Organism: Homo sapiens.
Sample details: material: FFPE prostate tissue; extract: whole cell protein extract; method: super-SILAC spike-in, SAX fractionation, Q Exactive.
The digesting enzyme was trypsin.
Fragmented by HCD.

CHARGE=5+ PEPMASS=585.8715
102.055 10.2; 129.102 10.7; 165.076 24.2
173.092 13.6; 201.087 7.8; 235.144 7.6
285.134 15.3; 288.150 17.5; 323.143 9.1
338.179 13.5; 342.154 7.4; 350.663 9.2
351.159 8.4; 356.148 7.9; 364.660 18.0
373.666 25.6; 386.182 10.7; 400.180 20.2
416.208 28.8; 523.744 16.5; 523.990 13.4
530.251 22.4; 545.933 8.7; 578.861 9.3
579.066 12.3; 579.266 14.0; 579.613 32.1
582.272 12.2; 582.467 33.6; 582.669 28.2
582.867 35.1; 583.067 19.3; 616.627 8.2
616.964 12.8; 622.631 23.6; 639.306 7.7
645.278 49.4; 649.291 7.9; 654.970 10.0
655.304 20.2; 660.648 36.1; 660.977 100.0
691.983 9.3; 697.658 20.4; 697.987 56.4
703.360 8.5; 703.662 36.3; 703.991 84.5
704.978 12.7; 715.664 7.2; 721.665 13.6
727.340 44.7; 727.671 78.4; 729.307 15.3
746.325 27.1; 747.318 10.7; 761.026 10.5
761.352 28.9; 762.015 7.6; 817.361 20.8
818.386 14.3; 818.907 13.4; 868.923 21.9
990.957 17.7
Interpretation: RMQNDTAENETTEKEEKSESRQER
Match probability: 99%
PTMs: none; Elemental formula: C113H189N39O50S; Calculated monoisotopic mass: 2924.3166 Da; Intensity explained: 59%; From protein: Caldesmon (CALD1, Q05682); Species: Homo sapiens; Residues the ladder does not order: R1-M2, T12-E13, E15-E19, S20-R24
Identified fragments:
102.055 10.2 "imm. E"; 129.102 10.7 "unknown"; 165.076 24.2 "unknown"
173.092 13.6 "int(TA)"; 201.087 7.8 "int(AE)"; 235.144 7.6 "unknown"
285.134 15.3 "unknown"; 288.150 17.5 "b2"; 323.143 9.1 "b5^2"
338.179 13.5 "y5^2"; 342.154 7.4 "unknown"; 350.663 9.2 "unknown"
351.159 8.4 "unknown"; 356.148 7.9 "unknown"; 364.660 18.0 "b6-H2O^2"
373.666 25.6 "b6^2"; 386.182 10.7 "unknown"; 400.180 20.2 "b7-H2O^2"
416.208 28.8 "b3"; 523.744 16.5 "unknown"; 523.990 13.4 "unknown"
530.251 22.4 "b4"; 545.933 8.7 "y13^3"; 578.861 9.3 "unknown"
579.066 12.3 "unknown"; 579.266 14.0 "unknown"; 579.613 32.1 "y14^3"
582.272 12.2 "prec-H2O^5"; 582.467 33.6 "prec-NH3^5"; 582.669 28.2 "prec-NH3^5 13C"
582.867 35.1 "prec-NH3^5 13C2"; 583.067 19.3 "prec-NH3^5 13C3"; 616.627 8.2 "unknown"
616.964 12.8 "unknown"; 622.631 23.6 "y15^3"; 639.306 7.7 "y10^2"
645.278 49.4 "b5"; 649.291 7.9 "unknown"; 654.970 10.0 "unknown"
655.304 20.2 "unknown"; 660.648 36.1 "y16^3"; 660.977 100.0 "unknown"
691.983 9.3 "unknown"; 697.658 20.4 "unknown"; 697.987 56.4 "unknown"
703.360 8.5 "y11^2"; 703.662 36.3 "y17^3"; 703.991 84.5 "y17^3 13C"
704.978 12.7 "unknown"; 715.664 7.2 "unknown"; 721.665 13.6 "unknown"
727.340 44.7 "y18^3"; 727.671 78.4 "y18^3 13C"; 729.307 15.3 "unknown"
746.325 27.1 "b6"; 747.318 10.7 "unknown"; 761.026 10.5 "y19^3"
761.352 28.9 "unknown"; 762.015 7.6 "unknown"; 817.361 20.8 "b7"
818.386 14.3 "unknown"; 818.907 13.4 "unknown"; 868.923 21.9 "y14^2"
990.957 17.7 "unknown"